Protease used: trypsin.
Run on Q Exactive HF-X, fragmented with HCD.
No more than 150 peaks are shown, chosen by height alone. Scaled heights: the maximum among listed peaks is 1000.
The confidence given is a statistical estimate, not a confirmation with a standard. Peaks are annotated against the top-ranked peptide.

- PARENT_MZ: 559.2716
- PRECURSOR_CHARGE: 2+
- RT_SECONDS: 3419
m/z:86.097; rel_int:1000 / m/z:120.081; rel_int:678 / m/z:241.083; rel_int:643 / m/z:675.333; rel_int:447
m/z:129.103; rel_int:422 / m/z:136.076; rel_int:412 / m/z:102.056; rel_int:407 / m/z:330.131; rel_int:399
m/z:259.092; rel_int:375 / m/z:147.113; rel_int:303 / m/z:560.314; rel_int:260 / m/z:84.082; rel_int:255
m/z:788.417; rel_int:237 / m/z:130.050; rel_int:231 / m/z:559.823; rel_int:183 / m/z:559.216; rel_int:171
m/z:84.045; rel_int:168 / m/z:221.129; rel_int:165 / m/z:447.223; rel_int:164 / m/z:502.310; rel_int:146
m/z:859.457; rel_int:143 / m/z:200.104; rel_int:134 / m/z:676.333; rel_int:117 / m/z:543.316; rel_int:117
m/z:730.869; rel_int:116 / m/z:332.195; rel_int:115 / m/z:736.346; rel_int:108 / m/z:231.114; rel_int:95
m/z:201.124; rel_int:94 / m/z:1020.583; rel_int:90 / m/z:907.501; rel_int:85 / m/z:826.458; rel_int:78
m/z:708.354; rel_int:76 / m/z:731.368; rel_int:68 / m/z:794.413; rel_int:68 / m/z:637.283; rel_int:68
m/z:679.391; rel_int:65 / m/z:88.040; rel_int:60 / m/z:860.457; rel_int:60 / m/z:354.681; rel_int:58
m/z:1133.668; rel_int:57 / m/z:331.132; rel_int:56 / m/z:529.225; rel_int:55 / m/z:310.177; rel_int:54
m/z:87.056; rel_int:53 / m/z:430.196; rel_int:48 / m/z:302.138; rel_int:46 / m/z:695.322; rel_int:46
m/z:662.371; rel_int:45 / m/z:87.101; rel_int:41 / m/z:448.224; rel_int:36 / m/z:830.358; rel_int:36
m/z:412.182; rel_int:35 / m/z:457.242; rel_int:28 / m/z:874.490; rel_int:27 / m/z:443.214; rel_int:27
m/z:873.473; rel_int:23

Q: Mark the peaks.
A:
* 147.11 = y1+ +K
* 332.20 = y3+ +NA
* 447.22 = y4+ +D
* 675.33 = y6+ +DI
* 788.42 = y7+ +L
* 859.46 = y8+ +A
* 130.05 = b1+ +[Acetyl]-S
* 259.09 = b2+ +E
* 330.13 = b3+ +A
* 443.21 = b4+ +L
* 129.10 = y1-H2O+
* 201.12 = y2-NH3+
* 430.20 = y4-NH3+
* 241.08 = b2-H2O+
* 102.06 = a1+
* 302.14 = a3+
* 84.05 = immonium E-H2O
* 84.08 = immonium K-NH3
* 86.10 = immonium L/I
* 87.06 = immonium N
* 88.04 = immonium D
* 87.10 = immonium L/I M+1
* 331.13 = b3+ M+1
* 448.22 = y4+ M+1
* 676.33 = y6+ M+1
* 860.46 = y8+ M+1

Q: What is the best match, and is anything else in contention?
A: [Acetyl]-SEALDIDNAK, secure

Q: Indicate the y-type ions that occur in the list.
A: y1, y3, y4, y6, y7 and y8.